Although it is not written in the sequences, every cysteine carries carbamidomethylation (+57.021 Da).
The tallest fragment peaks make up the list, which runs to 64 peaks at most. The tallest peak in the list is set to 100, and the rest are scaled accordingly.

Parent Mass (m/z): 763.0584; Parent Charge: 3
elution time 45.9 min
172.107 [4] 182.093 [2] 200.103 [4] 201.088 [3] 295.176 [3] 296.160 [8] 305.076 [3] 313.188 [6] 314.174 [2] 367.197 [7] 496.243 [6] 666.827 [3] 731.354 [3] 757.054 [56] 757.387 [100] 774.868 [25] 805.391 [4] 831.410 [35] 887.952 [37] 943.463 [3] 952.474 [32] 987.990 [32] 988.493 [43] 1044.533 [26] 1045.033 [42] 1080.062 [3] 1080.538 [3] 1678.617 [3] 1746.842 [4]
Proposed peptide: QALAEIISQ[Deamidated]VEALDMDEVRR
Estimated confidence: 98%
Other candidates: none
Chemical formula: C96H163N27O35S
Matched intensity: 97%
Cleavages seen: 10 of 19
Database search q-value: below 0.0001
Taxon: Ferrimicrobium acidiphilum
Neutral mass: 2286.153 Da
Order not shown by the fragments: V10-D14, M15-R20
Peak annotations: 172.107: a2, 182.093: b2-H2O, 200.103: b2, 201.088: internal-AE, 295.176: b3-H2O, 296.160: b3-NH3, 313.188: b3, 367.197: b4-NH3, 496.243: b5-NH3, 666.827: y11++, 731.354: y12++, 757.054: precursor-H2O+++, 757.387: precursor-NH3+++, 774.868: y13++, 805.391: y6, 831.410: y14++, 887.952: y15++, 943.463: y16-H2O++, 952.474: y16++, 987.990: y17++, 988.493: y17++ isotope, 1044.533: y18++, 1045.033: y18++ isotope, 1080.062: y19++

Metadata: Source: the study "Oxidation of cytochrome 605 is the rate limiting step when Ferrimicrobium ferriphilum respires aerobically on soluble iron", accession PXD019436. In terms of species, the sample is from Ferrimicrobium acidiphilum DSM 19497. Sample details: strain: DSM 19497; material: cells. The digesting enzyme was trypsin. MS instrument: Orbitrap Fusion | fragmentation: HCD.